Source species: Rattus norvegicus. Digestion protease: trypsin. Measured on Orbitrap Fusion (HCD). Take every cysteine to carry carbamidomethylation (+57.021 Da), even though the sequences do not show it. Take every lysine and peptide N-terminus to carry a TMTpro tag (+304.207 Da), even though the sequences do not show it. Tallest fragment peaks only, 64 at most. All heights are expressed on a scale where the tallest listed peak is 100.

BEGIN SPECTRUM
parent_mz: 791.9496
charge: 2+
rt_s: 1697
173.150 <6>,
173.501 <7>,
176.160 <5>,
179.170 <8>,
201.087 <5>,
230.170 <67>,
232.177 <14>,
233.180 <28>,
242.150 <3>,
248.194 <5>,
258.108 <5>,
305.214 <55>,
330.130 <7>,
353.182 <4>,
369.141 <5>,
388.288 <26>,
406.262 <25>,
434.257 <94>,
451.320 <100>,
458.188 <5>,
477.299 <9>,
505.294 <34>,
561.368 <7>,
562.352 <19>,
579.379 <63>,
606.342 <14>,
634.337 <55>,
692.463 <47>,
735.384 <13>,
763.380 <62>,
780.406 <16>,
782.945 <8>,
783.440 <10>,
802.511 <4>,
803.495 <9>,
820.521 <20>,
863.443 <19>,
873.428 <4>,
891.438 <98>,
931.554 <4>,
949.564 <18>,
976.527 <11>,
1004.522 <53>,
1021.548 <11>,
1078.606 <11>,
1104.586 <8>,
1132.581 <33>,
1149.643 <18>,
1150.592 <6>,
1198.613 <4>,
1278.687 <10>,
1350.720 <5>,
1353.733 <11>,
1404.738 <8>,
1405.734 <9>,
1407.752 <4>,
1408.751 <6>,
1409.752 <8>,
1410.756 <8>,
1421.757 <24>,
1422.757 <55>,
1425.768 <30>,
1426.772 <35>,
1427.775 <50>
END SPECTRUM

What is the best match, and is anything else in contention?
EAEEQLQK
Reliability: near certain, 99%
Close rivals: none in contention

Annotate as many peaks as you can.
- 451.320: y1+
- 891.438: b5+
- 434.257: b1+
- 579.379: y2+
- 763.380: b4+
- 634.337: b3+
- 305.214: whole tag
- 1004.522: b6+
- 692.463: y3+
- 505.294: b2+
- 1132.581: b7+
- 406.262: a1+
- 820.521: y4+
- 863.443: a5+
- 562.352: y2-NH3+
- 1149.643: y7+
- 949.564: y5+
- 606.342: a3+
- 735.384: a4+
- 1078.606: y6+
- 976.527: a6+
- 783.440: p-NH3++
- 803.495: y4-NH3+
- 477.299: a2+
- 782.945: p-H2O++
- 1104.586: a7+
- 330.130: AEE internal
- 561.368: y2-H2O+
- 258.108: EQ internal
- 201.087: AE internal
- 458.188: AEEQ internal
- 873.428: b5-H2O+
- 931.554: y5-H2O+
- 802.511: y4-H2O+
- 242.150: QL internal

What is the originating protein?
Plectin (Plec, P30427), residues 873 to 880 (other genes whose proteins hold it: 1).